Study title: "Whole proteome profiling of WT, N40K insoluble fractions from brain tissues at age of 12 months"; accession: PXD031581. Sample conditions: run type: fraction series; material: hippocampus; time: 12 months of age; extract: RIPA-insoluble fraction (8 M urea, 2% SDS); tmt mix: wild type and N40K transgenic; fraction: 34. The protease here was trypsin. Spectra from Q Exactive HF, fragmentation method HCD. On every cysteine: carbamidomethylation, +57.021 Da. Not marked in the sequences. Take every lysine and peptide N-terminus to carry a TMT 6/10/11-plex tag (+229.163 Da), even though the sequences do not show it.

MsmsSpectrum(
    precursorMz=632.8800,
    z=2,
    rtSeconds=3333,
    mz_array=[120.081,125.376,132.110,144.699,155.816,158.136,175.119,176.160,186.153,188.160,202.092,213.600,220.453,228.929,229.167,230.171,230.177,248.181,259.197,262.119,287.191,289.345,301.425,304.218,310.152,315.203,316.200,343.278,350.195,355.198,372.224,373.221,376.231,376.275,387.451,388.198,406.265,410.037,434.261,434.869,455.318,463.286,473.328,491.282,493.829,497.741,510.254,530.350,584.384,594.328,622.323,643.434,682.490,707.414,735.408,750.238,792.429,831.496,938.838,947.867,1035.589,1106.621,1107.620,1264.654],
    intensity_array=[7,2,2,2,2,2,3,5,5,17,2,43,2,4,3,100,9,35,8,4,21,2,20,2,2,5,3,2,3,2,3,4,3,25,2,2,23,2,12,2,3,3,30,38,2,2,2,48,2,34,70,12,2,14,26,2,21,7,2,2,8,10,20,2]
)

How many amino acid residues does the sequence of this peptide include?
A total of 8 residues.

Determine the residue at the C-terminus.
Lysine (K).

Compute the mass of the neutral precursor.
1263.745 Da, calculated as (m/z − 1.00728) × 2.

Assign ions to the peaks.
120.081 -> immonium F | 230.171 -> cleaved tag | 259.197 -> a1 | 287.191 -> b1 | 376.275 -> y1 | 406.265 -> a2 | 434.261 -> b2 | 455.318 -> y2-H2O | 463.286 -> a3 | 473.328 -> y2 | 491.282 -> b3 | 530.350 -> y3 | 594.328 -> a4 | 622.323 -> b4 | 643.434 -> y4 | 707.414 -> a5 | 735.408 -> b5 | 792.429 -> b6 | 831.496 -> y6

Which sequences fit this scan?
GFGMIGPK (0.99)